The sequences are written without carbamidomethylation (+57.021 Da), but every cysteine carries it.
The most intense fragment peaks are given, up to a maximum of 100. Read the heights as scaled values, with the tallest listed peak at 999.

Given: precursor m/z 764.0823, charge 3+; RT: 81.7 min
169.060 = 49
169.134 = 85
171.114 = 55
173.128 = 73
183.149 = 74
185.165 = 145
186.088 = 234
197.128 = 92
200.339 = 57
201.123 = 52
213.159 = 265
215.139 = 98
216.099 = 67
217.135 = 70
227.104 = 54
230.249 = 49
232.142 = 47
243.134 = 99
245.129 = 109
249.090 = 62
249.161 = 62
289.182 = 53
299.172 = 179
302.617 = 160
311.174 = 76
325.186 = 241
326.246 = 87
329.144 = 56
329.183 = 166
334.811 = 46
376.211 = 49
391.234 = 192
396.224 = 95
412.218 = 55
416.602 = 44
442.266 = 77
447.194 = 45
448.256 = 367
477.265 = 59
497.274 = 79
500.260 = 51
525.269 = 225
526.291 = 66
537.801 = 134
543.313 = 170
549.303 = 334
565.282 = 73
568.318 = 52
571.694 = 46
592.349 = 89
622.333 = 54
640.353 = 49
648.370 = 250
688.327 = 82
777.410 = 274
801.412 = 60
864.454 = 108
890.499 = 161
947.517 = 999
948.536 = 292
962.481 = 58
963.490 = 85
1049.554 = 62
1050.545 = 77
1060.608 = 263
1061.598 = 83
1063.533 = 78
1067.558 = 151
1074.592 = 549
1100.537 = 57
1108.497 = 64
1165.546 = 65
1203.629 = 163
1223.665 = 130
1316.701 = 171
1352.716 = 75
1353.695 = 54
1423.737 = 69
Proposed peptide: LSQLTPVQAEYLGLEVTGPFK, 0.99
Theoretical neutral mass: 2289.2256 Da; Mass error: -0.3 ppm; Matched intensity: 56%; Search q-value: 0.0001; Protein: Adenosylhomocysteinase (ASPBRDRAFT_523937, A0A1L9UR08); Protein positions: 423-443; Taxon: Aspergillus brasiliensis; Stretches of unproven order: L1-S2, P6-Q8, P19-K21
Assigned peaks: 169.13 = internal-PV-CO; 171.11 = internal-LG; 173.13 = a2; 197.13 = internal-PV; 201.12 = b2; 215.14 = internal-LT; 216.10 = internal-SQ; 217.14 = internal-PF-CO; 243.13 = internal-LE; 245.13 = internal-PF; 299.17 = internal-VQA; 311.17 = b3-H2O; 325.19 = internal-PVQ; 329.14 = internal-QAE; 329.18 = b3; 391.23 = y3; 396.22 = internal-PVQA; 442.27 = b4; 448.26 = y4; 525.27 = internal-PVQAE; 526.29 = b5-NH3; 543.31 = b5; 549.30 = y5; 648.37 = y6; 688.33 = internal-PVQAEY; 777.41 = y7; 890.50 = y8; 947.52 = y9; 1049.55 = b10-H2O; 1050.55 = b10-NH3; 1060.61 = y10; 1223.67 = y11; 1352.72 = y12; 1423.74 = y13
Another precursor seems to contribute: IVIEPLELTQAFR (2+, m/z 764.94): 213.16 = b2; 326.25 = b3; 622.33 = y5; 864.45 = y7; 1074.59 = y9; 1203.63 = y10

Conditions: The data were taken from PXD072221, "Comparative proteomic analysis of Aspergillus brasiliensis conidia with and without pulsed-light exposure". Biological source: Aspergillus brasiliensis CBS 101740. Recorded for this sample: strain: CBS 101740; material: conidia; treatment: untreated control; dose: 0 J/cm2. For digestion, trypsin was used. Acquired on Q Exactive HF.